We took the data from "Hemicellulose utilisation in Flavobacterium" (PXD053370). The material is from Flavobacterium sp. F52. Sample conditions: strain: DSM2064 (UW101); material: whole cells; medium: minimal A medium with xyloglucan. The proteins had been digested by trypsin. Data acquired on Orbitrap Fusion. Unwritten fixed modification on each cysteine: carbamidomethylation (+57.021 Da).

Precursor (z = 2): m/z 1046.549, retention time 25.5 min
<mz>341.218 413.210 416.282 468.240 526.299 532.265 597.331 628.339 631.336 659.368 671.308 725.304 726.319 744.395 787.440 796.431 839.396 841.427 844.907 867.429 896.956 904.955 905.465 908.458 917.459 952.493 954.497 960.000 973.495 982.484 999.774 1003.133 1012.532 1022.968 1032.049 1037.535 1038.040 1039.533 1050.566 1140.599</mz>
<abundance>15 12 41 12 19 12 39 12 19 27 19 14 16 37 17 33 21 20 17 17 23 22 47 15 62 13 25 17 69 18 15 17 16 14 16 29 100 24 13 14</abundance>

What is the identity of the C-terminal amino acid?
K = lysine.

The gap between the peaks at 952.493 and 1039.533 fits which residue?
The gap amounts to 87.040; the matching residue is serine (S) at residue mass 87.032.

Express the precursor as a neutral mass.
Computed: 2091.083 Da. Method: (m/z − 1.00728) × 2.

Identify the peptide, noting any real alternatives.
AIVGANAFAHSSGIHQDGVIK (99%)

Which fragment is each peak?
341.218 = b4, 416.282 = y4, 468.240 = b10-NH3²⁺, 526.299 = b6, 597.331 = b7, 659.368 = y6, 744.395 = b8, 796.431 = y7, 867.429 = b18²⁺, 904.955 = y18²⁺, 905.465 = y18²⁺ 13C, 908.458 = b19-NH3²⁺, 952.493 = b10, 954.497 = y19²⁺, 973.495 = b20²⁺, 1037.535 = parent-H2O²⁺, 1038.040 = parent-NH3²⁺, 1039.533 = b11, 1140.599 = y11

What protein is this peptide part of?
2-isopropylmalate synthase (SAMN02927916_2037, A0ABY0LNF0, Flavobacterium anhuiense), residues 286 to 306; it is shared, with other genes numbering 1.